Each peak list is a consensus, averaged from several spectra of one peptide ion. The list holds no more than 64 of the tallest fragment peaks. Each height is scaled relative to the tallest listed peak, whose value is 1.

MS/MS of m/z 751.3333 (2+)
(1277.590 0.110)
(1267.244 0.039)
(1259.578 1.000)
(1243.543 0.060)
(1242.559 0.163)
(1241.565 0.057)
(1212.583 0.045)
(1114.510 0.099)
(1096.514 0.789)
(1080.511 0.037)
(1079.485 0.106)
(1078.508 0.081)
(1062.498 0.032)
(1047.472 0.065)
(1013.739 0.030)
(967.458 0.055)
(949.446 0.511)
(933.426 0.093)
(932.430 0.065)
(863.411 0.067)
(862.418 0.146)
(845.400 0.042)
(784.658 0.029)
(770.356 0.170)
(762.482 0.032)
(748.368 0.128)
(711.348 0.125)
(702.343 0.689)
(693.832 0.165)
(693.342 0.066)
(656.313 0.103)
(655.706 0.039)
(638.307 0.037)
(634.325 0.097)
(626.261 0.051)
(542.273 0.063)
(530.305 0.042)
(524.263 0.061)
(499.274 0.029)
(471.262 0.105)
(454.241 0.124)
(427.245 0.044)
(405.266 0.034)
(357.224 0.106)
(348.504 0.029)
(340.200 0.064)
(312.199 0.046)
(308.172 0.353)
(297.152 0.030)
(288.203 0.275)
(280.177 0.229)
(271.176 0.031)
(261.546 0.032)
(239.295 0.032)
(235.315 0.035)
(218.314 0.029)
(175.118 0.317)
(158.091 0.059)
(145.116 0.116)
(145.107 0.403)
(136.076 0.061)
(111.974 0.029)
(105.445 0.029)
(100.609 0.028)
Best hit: (+144.10)-YFSNNYNS(+79.97)LR (very high, 99%)
Elemental formula: C61[13C]3H93N17[15N]O22P | Theoretical neutral mass: 1500.6520 Da | Matched intensity: 61% | Bond coverage: 8 of 9 | Order taken from the database: F2-S3
Interpreted peaks: 175.118 y1, 288.203 y2, 308.172 b1, 542.273 b3, 656.313 b4, 770.356 b5, 933.426 b6, 1047.472 b7, 158.091 y1-NH3, 271.176 y2-NH3, 357.224 y3-H3PO4, 471.262 y4-H3PO4, 634.325 y5-H3PO4, 748.368 y6-H3PO4, 862.418 y7-H3PO4, 949.446 y8-H3PO4, 1096.514 y9-H3PO4, 524.263 b3-H2O, 638.307 b4-H2O, 280.177 a1, 427.245 a2, 702.343 parent-H3PO4^2, 136.076 immonium Y, 145.107 intact tag, 863.411 y7-H3PO4 isotope

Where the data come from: The specimen is from Plasmodium falciparum. Which fragmentation method? HCD.